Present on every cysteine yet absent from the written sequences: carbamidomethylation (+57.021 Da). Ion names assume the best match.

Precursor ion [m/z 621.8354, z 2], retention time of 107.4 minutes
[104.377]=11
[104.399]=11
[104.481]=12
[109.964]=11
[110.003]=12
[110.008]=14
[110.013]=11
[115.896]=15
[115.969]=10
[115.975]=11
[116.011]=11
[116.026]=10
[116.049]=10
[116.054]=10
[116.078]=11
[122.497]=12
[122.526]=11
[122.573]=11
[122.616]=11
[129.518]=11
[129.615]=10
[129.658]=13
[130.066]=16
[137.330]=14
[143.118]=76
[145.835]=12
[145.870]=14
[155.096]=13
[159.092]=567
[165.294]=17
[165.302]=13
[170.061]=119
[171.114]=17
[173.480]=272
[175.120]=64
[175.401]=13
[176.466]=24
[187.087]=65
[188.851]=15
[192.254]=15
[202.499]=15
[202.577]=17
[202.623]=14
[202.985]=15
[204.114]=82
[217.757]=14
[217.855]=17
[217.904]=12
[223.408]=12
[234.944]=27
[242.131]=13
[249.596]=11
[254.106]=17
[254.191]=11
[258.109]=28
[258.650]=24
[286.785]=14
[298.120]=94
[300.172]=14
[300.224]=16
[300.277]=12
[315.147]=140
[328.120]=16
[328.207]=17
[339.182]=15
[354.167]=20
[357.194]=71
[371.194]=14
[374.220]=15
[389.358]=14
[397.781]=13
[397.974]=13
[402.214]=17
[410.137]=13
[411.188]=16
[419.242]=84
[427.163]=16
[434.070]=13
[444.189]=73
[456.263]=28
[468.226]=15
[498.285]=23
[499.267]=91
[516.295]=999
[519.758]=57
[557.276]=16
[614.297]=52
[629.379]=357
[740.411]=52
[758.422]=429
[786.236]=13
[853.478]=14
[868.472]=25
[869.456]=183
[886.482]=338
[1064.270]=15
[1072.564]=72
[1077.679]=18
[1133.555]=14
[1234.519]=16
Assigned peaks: 175.120: y1, 419.242: y3, 516.295: y4, 629.379: y5, 758.422: y6, 886.482: y7, 1072.564: y8, 171.114: b2, 357.194: b3, 614.297: b5, 402.214: y3-NH3, 498.285: y4-H2O, 499.267: y4-NH3, 740.411: y6-H2O, 868.472: y7-H2O, 869.456: y7-NH3, 339.182: b3-H2O, 468.226: b4-NH3, 143.118: a2, 258.109: internal QE, 300.172: internal LW, 315.147: internal WQ, 371.194: internal QEL, 444.189: internal WQE, 557.276: internal LWQE, 159.092: imm. W
Proposed peptide: GLWQELPPFR
Confidence: secure, 99%
Other contenders: none close
Mods: none
Elemental formula: C60H87N15O14
Calculated monoisotopic mass: 1241.6557 Da
Cleavages seen: 7 of 9
Organism: Nitratidesulfovibrio vulgaris

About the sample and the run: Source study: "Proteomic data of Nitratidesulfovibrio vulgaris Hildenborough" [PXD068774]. Sample origin: Nitratidesulfovibrio vulgaris str. Hildenborough. Sample details: strain: Hildenborough DSM 644; material: whole cell pellet; treatment: no sulfamethoxazole; dose: 0 µM; medium: hydrogen, acetate, sulfate; time: day 31, late stationary phase; extract: tryptic digest of crude extract. Protease used: trypsin. Spectra from Orbitrap Fusion, fragmentation method HCD.